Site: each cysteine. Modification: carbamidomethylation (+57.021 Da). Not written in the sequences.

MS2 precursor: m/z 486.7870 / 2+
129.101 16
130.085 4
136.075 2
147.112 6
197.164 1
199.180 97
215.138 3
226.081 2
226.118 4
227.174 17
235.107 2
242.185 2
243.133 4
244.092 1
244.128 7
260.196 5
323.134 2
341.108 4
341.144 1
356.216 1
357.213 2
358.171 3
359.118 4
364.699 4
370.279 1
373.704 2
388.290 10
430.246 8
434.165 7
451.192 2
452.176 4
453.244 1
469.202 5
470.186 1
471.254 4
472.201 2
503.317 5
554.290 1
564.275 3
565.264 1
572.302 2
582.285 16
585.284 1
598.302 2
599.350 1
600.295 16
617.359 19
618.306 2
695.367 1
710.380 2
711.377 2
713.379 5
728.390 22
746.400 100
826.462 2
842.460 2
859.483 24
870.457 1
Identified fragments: 147.112 = y(1) +K, 260.196 = y(2) +L, 388.290 = y(3) +K, 503.317 = y(4) +D, 617.359 = y(5) +N, 746.400 = y(6) +E, 373.704 = y(6)^2+, 859.483 = y(7) +I, 430.246 = y(7)^2+, 227.174 = b(2) +LI, 356.216 = b(3) +E, 585.284 = b(5) +ND, 713.379 = b(6) +K, 826.462 = b(7) +L, 129.101 = y(1)-H2O, 130.085 = y(1)-NH3, 242.185 = y(2)-H2O, 370.279 = y(3)-H2O, 599.350 = y(5)-H2O, 728.390 = y(6)-H2O, 364.699 = y(6)-H2O^2+, 842.460 = y(7)-NH3, 695.367 = b(6)-H2O, 199.180 = a(2), 215.138 = internal-IE-CO, 226.081 = internal-EN-H2O, 243.133 = internal-IE, 244.092 = internal-EN, 244.128 = internal-DK, 341.108 = internal-END-H2O, 357.213 = internal-DKL, 358.171 = internal-NDK, 359.118 = internal-END, 471.254 = internal-NDKL, 472.201 = internal-IEND
Sequence: LIENDKLK (prob. 99%)
Modified residues: none | Precursor mass error: -5.9 ppm | Intensity explained: 83% | Backbone bonds with an ion: 7 of 7 | Protein's organism: Flavobacterium johnsoniae | Precursor neutral mass: 971.559 Da | Residues whose order the peaks leave open: none

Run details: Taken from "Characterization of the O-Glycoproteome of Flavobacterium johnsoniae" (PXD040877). The material is from Flavobacterium johnsoniae UW101. Conditions of this sample: strain: UW101; material: soluble fraction; extract: SDS-PAGE gel bands, trypsin digest. Proteins were proteolysed with trypsin. The mass spectrometer was Orbitrap Fusion Lumos.